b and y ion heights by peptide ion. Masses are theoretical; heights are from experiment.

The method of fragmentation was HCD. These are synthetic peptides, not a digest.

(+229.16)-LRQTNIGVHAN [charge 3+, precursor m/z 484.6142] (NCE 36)
133.061 [0.090] [y1]
204.098 [0.080] [y2]
250.181 [0.020] [b2++]
341.157 [0.040] [y3]
421.756 [0.090] [b5++]
478.298 [0.060] [b6++]
497.247 [0.020] [y5]
506.809 [0.910] [b7++]
556.343 [1.000] [b8++]
624.872 [0.070] [b9++]
842.505 [0.010] [b5]
1012.610 [0.110] [b7]
1111.678 [0.030] [b8]

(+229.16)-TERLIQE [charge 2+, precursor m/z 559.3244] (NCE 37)
148.060 [0.164] [y1]
276.119 [0.328] [y2]
331.218 [0.180] [b1]
365.226 [0.262] [b4++]
389.203 [0.033] [y3]
421.768 [0.475] [b5++]
460.260 [0.312] [b2]
485.798 [1.000] [b6++]
616.362 [0.082] [b3]
658.388 [0.262] [y5]
729.446 [0.049] [b4]
787.431 [0.148] [y6]
842.530 [0.131] [b5]

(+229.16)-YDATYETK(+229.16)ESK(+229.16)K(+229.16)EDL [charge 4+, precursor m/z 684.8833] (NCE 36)
393.234 [0.217] [b1]
508.260 [0.696] [b2]
545.847 [0.043] [y5++]
555.345 [0.087] [y8+++]
579.298 [0.130] [b3]
589.027 [0.696] [y9+++]
589.363 [1.000] [y6++]
632.042 [0.174] [y10+++]
653.885 [0.174] [y7++]
668.701 [0.087] [b11+++]
686.396 [0.130] [y11+++]
715.882 [0.130] [b8++]
720.079 [0.087] [y12+++]
733.429 [0.087] [y4]
743.758 [0.522] [y13+++]
780.403 [0.174] [b9++]
782.100 [0.217] [y14+++]
832.513 [0.043] [y8++]
843.409 [0.087] [b5]
883.037 [0.087] [y9++]
947.559 [0.087] [y10++]
972.451 [0.130] [b6]
1029.090 [0.043] [y11++]
1172.646 [0.043] [y14++]

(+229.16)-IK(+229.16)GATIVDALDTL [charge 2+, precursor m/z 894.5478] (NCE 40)
132.102 [0.020] [y1]
233.150 [0.060] [y2]
343.254 [0.050] [b1]
521.855 [0.290] [b6++]
571.389 [0.120] [b7++]
628.903 [1.000] [b8++]
664.421 [0.120] [b9++]
700.512 [0.030] [b2]
757.534 [0.020] [b3]
778.477 [0.040] [b11++]
828.571 [0.040] [b4]
929.618 [0.070] [b5]
1042.703 [0.030] [b6]
1141.771 [0.010] [b7]
1256.798 [0.060] [b8]
1327.835 [0.010] [b9]

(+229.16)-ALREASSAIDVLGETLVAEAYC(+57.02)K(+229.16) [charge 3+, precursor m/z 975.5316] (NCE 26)
376.276 [0.222] [y1]
536.306 [0.389] [y2]
622.346 [0.333] [b10++]
671.880 [0.222] [b11++]
699.370 [0.556] [y3]
728.422 [0.333] [b12++]
756.933 [0.111] [b13++]
770.407 [0.500] [y4]
821.454 [0.333] [b14++]
871.978 [0.444] [b15++]
899.449 [0.556] [y5]
928.520 [0.444] [b16++]
970.487 [1.000] [y6]
978.054 [0.611] [b17++]
1013.573 [0.333] [b18++]
1015.573 [0.056] [b8]
1069.555 [0.444] [y7]
1078.094 [0.222] [b19++]
1113.613 [0.222] [b20++]
1182.639 [0.167] [y8]
1195.144 [0.056] [b21++]
1283.687 [0.111] [y9]
1469.751 [0.111] [y11]

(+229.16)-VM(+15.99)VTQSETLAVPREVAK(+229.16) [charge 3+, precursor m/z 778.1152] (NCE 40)
329.239 [1.000] [b1]
376.276 [0.485] [y1]
447.313 [0.409] [y2]
464.793 [0.333] [y6++]
476.274 [0.182] [b2]
514.327 [0.076] [y7++]
546.381 [0.258] [y3]
549.845 [0.091] [y8++]
575.342 [0.136] [b3]
606.387 [0.182] [y9++]
656.911 [0.409] [y10++]
675.424 [0.333] [y4]
721.432 [0.121] [y11++]
764.948 [0.182] [y12++]
804.449 [0.167] [b5]
828.978 [0.530] [y13++]
879.502 [0.455] [y14++]
891.481 [0.061] [b6]
928.578 [0.576] [y6]
929.036 [0.288] [y15++]
1002.553 [0.045] [y16++]
1027.646 [0.167] [y7]
1098.683 [0.273] [y8]
1121.571 [0.136] [b8]
1211.767 [0.136] [y9]
1234.655 [0.045] [b9]
1305.692 [0.061] [b10]
1312.815 [0.182] [y10]
1441.858 [0.076] [y11]
1528.890 [0.197] [y12]
1656.948 [0.061] [y13]
1757.996 [0.076] [y14]
1786.957 [0.030] [b14]
1957.063 [0.061] [b16]